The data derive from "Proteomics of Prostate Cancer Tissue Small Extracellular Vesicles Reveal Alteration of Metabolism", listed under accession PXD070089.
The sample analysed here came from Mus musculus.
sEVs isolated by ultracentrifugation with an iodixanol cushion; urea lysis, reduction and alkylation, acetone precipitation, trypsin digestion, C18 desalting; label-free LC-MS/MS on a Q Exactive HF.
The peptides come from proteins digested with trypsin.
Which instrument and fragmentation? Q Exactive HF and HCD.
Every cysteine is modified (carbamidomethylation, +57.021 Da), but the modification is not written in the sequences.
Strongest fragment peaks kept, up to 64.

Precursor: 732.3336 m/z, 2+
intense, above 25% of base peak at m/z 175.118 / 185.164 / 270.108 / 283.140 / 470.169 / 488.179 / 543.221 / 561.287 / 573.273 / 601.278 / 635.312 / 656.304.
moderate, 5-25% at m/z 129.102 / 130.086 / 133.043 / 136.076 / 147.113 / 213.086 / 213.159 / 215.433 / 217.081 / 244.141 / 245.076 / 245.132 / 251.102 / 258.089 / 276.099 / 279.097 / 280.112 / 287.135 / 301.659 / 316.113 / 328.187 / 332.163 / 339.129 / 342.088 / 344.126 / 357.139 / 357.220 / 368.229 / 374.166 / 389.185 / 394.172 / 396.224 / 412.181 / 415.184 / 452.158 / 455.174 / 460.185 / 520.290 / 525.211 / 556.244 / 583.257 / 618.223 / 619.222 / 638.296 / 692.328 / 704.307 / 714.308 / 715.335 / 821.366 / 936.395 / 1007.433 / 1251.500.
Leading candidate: LVDEADEMPSTEK
Probability correct: 0.99
Mods: none; Chemical formula: C60H98N14O26S; Error: +2.0 ppm; Cleavages seen: 8 of 12; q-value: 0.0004; Protein: Filamin-C (Flnc, Q8VHX6); Residues: 15-27; Species: Mus musculus; Peptide ends: one end was not made by the enzyme; Order taken from the database: L1-V2, P9-E12
Annotation: y1-H2O (129.102), y1-NH3 (130.086), y1 (147.113), a2 (185.164), b2 (213.159), b3 (328.187), y8-NH3++ (460.185), y5 (561.287), y6 (692.328), y7 (821.366), y8 (936.395), y9 (1007.433), y11 (1251.500)